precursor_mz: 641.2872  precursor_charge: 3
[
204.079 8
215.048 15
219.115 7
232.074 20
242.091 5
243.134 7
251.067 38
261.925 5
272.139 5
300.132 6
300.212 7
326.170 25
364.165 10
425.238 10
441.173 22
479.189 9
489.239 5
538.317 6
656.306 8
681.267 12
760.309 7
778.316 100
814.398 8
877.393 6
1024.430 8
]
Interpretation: AC[+57.0215]PLDVLEM[+15.9949]VPW[+15.9949]DGC[+57.0215]K
Confidence in the match: moderate, 75%
Precursor neutral mass: 1920.840 Da
Explained peaks: y3 at 364.17, y4 at 479.19, y5 at 681.27, y6 at 778.32, y7 at 877.39, y8 at 1024.43, b2 at 232.07, b6 at 656.31, y6-H2O at 760.31, a2 at 204.08, int(LE) at 243.13, int(PW[+15.9949]-CO) at 272.14, int(PW[+15.9949]) at 300.13, int(PLD) at 326.17, int(PLDV) at 425.24, int(VLEM[+15.9949]) at 489.24

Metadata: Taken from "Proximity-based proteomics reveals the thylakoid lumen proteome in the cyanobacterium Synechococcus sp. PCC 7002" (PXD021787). The study's record names Synechococcus sp. and Picosynechococcus sp. PCC 7002. Experimental condition: strain: PCC 7002; material: cells; medium: A+ medium, 37 °C, continuous light; treatment: biotin-phenol 2.5 mM 30 min then H2O2 10 mM 1 min (APEX2 labelling); extract: streptavidin enrichment of biotinylated proteins, on-bead trypsin digest. Enzyme: trypsin. Data were collected on Q Exactive HF-X. The peak lists were processed by MaxQuant, which moves fragments of known charge to their 1+ m/z.